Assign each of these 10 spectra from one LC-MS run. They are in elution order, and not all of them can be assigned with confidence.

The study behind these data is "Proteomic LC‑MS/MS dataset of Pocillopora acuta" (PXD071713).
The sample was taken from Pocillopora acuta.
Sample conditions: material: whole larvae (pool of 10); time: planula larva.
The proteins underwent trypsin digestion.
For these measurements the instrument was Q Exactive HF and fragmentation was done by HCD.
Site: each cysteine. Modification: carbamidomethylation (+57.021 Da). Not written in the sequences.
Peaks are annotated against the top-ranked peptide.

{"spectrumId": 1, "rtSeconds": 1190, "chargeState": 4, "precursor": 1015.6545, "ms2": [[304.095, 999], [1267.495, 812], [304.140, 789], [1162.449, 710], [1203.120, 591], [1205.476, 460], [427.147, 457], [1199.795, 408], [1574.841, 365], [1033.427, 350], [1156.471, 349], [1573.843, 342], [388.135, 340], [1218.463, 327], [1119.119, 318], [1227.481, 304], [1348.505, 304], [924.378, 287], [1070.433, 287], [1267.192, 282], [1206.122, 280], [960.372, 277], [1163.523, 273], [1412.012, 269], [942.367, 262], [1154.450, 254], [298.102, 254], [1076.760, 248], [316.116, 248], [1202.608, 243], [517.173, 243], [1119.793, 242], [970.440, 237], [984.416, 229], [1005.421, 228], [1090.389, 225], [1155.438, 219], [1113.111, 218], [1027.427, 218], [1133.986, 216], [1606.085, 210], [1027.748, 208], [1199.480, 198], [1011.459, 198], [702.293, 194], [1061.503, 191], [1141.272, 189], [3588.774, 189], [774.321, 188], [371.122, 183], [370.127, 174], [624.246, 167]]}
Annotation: -
Top hit: no peptide assigned
Observed mass: 4058.589 Da

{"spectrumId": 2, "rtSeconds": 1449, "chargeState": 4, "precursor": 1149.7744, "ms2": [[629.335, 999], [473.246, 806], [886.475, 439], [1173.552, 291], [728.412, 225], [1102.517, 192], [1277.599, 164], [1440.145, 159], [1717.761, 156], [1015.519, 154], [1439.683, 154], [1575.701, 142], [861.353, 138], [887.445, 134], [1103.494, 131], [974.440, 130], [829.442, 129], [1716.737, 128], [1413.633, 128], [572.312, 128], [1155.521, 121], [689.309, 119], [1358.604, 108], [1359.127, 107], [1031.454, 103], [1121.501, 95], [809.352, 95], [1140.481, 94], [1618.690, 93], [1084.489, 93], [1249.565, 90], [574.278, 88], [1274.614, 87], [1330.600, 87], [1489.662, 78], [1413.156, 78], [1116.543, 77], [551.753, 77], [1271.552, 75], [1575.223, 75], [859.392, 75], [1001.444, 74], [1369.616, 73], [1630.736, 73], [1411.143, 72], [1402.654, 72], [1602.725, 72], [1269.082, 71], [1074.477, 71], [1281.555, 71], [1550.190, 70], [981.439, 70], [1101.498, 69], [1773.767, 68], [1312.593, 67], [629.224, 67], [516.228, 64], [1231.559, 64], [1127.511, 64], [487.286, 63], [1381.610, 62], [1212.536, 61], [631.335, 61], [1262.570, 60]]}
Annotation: -
Top hit: not identified
Observed mass: 4595.068 Da

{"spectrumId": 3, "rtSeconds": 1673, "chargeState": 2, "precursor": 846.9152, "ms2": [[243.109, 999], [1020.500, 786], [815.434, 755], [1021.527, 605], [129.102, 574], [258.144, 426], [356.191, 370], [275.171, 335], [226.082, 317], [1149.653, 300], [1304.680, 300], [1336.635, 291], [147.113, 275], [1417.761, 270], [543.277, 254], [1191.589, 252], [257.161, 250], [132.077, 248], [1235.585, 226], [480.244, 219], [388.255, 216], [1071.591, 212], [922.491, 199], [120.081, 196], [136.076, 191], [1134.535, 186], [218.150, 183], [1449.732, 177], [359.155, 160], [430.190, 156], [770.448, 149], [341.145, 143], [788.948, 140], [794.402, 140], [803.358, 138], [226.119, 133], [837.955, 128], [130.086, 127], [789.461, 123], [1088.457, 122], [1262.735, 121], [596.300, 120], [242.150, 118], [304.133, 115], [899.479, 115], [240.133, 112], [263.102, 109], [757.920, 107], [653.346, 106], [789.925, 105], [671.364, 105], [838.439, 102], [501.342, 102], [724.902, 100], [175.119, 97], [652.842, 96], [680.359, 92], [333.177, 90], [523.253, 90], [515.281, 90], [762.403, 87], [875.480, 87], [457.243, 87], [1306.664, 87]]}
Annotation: 147.11 y1 +K, 218.15 y2 +A, 333.18 y3 +D, 480.24 y4 +F, 680.36 y6 +TV, 794.40 y7 +N, 1020.50 y9 +PE, 1134.54 y10 +N, 1235.59 y11 +T, 1336.64 y12 +T, 1449.73 y13 +L, 243.11 b2 +NQ, 356.19 b3 +L, 457.24 b4 +T, 129.10 y1-H2O, 130.09 y1-NH3, 226.08 b2-NH3, 341.15 NPE internal, 120.08 F immonium
Top hit: NQLTTNPENTVFDAK as its M+1 isotope
Match confidence: 0.90
Modified residues: none | Chemical formula: C72H114N20O27 | Backbone bonds with an ion: 11 of 14 | Observed mass: 1691.816 Da (M+1 peak)
Probable co-eluting peptide: DKDALKVEYEIIQK, charge 2, m/z 846.46; its peaks: 275.17 y2, 359.16 b3, 388.26 y3, 430.19 b4, 501.34 y4, 543.28 b5, 899.48 b8, 922.49 y7, 1149.65 y9, 1191.59 b10, 1262.74 y10, 1417.76 b12

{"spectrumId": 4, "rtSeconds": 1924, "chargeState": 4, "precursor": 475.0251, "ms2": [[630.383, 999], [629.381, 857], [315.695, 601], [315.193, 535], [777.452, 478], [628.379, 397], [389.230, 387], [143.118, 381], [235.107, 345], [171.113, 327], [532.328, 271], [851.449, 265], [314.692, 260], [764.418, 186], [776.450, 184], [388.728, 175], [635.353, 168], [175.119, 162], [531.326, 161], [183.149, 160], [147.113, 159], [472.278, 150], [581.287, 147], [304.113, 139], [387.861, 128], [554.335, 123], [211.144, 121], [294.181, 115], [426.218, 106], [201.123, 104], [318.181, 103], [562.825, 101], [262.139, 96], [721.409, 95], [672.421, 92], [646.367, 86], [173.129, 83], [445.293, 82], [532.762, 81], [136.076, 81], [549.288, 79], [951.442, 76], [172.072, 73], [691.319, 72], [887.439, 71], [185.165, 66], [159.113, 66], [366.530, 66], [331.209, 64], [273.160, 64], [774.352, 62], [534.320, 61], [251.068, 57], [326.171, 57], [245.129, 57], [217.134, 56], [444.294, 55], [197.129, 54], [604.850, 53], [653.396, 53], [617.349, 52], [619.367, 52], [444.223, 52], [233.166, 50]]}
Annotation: 147.11 y1 +K, 262.14 y2 +D, 472.28 y4 +PL, 764.42 y13++
Top hit: KLKVDEFITHTLPLDK
Match confidence: 0.90
Modified residues: none | Chemical formula: C88H145N21O25 | Backbone bonds with an ion: 4 of 15 | Observed mass: 1896.071 Da

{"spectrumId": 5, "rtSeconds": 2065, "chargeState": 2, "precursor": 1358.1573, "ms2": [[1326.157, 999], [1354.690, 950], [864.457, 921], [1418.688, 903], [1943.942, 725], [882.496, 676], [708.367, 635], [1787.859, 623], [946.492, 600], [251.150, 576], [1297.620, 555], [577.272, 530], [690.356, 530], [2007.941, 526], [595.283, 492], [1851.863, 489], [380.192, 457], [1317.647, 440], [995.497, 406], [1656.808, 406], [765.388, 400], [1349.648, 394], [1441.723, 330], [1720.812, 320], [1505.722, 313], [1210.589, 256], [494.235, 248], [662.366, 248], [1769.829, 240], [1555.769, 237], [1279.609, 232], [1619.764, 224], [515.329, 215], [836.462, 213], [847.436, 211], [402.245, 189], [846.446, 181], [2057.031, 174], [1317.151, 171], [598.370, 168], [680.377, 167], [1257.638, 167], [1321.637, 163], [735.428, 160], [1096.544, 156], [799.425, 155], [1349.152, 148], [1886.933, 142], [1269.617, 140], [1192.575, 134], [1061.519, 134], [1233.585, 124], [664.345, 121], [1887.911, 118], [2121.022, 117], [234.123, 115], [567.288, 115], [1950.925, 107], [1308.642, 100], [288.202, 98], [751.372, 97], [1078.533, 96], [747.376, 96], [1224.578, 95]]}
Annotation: 288.20 y2 +LR, 402.25 y3 +N, 515.33 y4 +L, 662.37 y5 +M[Oxidation], 799.43 y6 +H, 946.49 y7 +F, 1061.52 y8 +D, 1224.58 y9 +Y, 1321.64 y10 +P, 1418.69 y11 +P, 1505.72 y12 +S, 1619.76 y13 +N, 1720.81 y14 +T, 1851.86 y15 +M, 1950.93 y16 +V, 2007.94 y17 +G, 2121.02 y18 +I, 251.15 b2 +LH, 380.19 b3 +E, 494.24 b4 +N, 595.28 b5 +T, 708.37 b6 +I, 765.39 b7 +G, 864.46 b8 +V, 995.50 b9 +M, 1096.54 b10 +T, 1210.59 b11 +N, 1297.62 b12 +S, 1769.83 b16, 598.37 y5-CH4SO, 735.43 y6-CH4SO, 882.50 y7-CH4SO, 1257.64 y10-CH4SO, 1354.69 y11-CH4SO, 1441.72 y12-CH4SO, 1555.77 y13-CH4SO, 1656.81 y14-CH4SO, 1787.86 y15-CH4SO, 1943.94 y17-CH4SO, 2057.03 y18-CH4SO, 577.27 b5-H2O, 690.36 b6-H2O, 747.38 b7-H2O, 846.45 b8-H2O, 847.44 b8-NH3, 1078.53 b10-H2O, 1192.58 b11-H2O, 1279.61 b12-H2O, 567.29 a5, 680.38 a6, 836.46 a8, 1269.62 a12, 1326.16 precursor-CH4SO++, 1349.15 precursor-H2O++, 1349.65 precursor-NH3++
Top hit: LHENTIGVMTNSPPYDFHM[Oxidation]LNLR
Match confidence: 0.99
Modified residues: oxidation on M19 | Chemical formula: C119H183N33O36S2 | Backbone bonds with an ion: 20 of 22 | Observed mass: 2714.300 Da

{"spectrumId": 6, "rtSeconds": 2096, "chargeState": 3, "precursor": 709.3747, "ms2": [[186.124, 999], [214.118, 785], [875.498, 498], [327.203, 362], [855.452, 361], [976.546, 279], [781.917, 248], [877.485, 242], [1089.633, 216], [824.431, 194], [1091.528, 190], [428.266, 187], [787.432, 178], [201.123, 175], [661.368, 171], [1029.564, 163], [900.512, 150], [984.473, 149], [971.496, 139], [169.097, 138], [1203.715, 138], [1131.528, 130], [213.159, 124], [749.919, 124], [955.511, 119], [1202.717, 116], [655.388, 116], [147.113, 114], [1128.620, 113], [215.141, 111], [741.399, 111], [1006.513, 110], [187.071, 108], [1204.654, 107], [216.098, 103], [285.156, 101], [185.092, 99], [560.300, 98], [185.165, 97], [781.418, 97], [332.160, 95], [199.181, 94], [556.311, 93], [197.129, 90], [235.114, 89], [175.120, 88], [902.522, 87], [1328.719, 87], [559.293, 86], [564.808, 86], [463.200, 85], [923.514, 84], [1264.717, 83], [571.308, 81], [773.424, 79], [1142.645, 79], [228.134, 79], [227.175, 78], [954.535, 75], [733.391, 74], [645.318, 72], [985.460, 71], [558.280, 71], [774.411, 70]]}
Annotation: 147.11 y1 +K, 560.30 y5, 787.43 y7 +NL, 900.51 y8 +I, 1029.56 y9 +E, 1142.65 y10 +L, 556.31 b5, 741.40 b7 +AN, 984.47 b9 +NE, 655.39 y6-H2O
Top hit: KNLEAANNELEINLDNALK
Match confidence: 0.90
Modified residues: none | Chemical formula: C90H152N26O33 | Backbone bonds with an ion: 8 of 18 | Observed mass: 2125.102 Da

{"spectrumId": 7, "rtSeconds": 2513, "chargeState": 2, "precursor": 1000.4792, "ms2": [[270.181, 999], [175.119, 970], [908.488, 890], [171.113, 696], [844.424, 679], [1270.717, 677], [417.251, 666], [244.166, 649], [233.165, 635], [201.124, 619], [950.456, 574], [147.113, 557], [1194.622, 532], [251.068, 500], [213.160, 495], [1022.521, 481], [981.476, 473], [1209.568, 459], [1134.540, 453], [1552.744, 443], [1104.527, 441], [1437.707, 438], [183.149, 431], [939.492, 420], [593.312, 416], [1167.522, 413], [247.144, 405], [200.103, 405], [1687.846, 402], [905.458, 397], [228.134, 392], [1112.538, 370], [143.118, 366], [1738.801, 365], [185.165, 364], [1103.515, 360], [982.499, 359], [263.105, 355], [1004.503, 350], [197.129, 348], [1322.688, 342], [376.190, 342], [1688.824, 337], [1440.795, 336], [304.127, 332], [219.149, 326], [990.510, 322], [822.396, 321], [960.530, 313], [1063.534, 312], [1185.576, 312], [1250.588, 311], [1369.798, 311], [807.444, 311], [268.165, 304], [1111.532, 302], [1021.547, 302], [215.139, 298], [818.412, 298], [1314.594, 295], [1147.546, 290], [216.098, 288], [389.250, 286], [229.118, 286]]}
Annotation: -
Top hit: unassigned
Observed mass: 1998.944 Da

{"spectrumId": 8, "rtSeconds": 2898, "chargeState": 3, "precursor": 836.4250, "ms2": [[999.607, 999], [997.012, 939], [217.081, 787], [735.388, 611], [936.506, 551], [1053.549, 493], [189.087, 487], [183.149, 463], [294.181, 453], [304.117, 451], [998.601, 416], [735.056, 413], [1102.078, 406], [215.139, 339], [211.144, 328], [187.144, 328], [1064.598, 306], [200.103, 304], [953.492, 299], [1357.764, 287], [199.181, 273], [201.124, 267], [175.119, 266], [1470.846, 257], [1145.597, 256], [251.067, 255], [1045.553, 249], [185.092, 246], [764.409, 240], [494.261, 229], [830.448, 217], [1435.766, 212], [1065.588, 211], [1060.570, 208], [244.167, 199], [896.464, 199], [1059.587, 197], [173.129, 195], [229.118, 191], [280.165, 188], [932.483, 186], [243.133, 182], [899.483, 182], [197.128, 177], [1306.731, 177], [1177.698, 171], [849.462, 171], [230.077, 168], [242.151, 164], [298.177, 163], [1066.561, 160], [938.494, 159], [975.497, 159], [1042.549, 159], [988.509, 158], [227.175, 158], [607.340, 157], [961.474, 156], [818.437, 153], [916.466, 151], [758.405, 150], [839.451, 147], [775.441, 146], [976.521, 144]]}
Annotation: -
Top hit: no confident match
Observed mass: 2506.253 Da

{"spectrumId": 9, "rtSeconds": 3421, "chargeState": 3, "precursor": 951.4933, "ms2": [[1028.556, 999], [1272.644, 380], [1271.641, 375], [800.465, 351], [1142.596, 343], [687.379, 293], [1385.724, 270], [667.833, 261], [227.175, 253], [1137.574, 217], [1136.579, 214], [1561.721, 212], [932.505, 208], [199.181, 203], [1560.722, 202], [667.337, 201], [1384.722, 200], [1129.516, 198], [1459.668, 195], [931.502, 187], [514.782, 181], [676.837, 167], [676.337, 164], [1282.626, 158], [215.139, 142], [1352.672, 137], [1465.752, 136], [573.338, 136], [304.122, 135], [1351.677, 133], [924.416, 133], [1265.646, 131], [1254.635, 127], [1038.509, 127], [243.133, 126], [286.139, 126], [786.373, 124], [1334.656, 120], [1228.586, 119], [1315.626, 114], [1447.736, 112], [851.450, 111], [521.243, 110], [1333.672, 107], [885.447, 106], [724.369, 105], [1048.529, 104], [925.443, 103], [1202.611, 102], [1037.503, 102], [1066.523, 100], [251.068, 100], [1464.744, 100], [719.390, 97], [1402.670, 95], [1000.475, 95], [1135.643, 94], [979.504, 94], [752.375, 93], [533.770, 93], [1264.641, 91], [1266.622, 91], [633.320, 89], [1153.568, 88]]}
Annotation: -
Top hit: none found
Observed mass: 2851.458 Da

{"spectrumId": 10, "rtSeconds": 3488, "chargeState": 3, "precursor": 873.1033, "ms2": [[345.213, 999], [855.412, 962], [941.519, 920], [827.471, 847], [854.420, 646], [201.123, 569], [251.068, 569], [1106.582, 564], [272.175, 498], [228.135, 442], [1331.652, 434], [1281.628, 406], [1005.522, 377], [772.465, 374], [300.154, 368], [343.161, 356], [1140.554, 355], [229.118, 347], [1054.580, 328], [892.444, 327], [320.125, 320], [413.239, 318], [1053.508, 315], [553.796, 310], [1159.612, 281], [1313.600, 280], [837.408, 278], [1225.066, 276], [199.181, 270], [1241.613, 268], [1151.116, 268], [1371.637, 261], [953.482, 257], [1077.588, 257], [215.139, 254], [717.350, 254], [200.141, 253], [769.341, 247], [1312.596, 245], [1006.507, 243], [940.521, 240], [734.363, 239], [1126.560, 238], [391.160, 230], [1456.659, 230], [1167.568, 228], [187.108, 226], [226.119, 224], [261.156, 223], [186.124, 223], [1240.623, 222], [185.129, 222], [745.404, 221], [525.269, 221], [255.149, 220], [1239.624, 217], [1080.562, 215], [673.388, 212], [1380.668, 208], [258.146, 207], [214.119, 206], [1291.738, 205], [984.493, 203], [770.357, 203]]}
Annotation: -
Top hit: no peptide assigned
Observed mass: 2616.288 Da